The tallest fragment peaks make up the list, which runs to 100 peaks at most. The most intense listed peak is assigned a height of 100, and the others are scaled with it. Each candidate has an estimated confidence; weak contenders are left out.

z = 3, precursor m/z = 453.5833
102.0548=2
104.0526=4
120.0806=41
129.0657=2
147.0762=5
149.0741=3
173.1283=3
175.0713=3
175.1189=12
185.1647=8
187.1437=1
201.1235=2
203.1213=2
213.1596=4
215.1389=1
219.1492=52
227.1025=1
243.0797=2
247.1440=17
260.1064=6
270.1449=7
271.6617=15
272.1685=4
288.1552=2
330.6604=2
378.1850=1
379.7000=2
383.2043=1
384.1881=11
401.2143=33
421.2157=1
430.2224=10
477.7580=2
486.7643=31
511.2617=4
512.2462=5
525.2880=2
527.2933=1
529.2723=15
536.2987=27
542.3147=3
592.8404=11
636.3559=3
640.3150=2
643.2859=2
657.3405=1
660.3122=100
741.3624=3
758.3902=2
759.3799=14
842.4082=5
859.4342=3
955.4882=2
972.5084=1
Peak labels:
* 147.0762 = a2
* 175.0713 = b2
* 175.1189 = y1
* 270.1449 = b3-H2O
* 271.6617 = y4++
* 272.1685 = y2
* 288.1552 = b3
* 379.7000 = y6++
* 421.2157 = y7-H2O++
* 430.2224 = y7++
* 477.7580 = y8-H2O++
* 486.7643 = y8++
* 525.2880 = y4-NH3
* 527.2933 = y9-H2O++
* 536.2987 = y9++
* 542.3147 = y4
* 592.8404 = y10++
* 636.3559 = y11++
* 640.3150 = y5-NH3
* 657.3405 = y5
* 741.3624 = y6-NH3
* 758.3902 = y6
* 842.4082 = y7-NH3
* 859.4342 = y7
* 955.4882 = y8-NH3
Proposed sequence: SSLVLTTDNRPR, probability 0.99
Modifications: none; Chemical formula: C56H99N19O20; Explained intensity: 31%; Backbone bonds with an ion: 10 of 11

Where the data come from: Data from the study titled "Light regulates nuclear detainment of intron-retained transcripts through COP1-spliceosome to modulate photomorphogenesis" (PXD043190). Taxonomy: Arabidopsis thaliana. Conditions of this sample: genotype: DCS3 overexpression (HA tag); treatment: immunoprecipitation bait DCS3 (HA tag). The peptides come from proteins digested with trypsin. MS instrument: Orbitrap Fusion | fragmentation: HCD.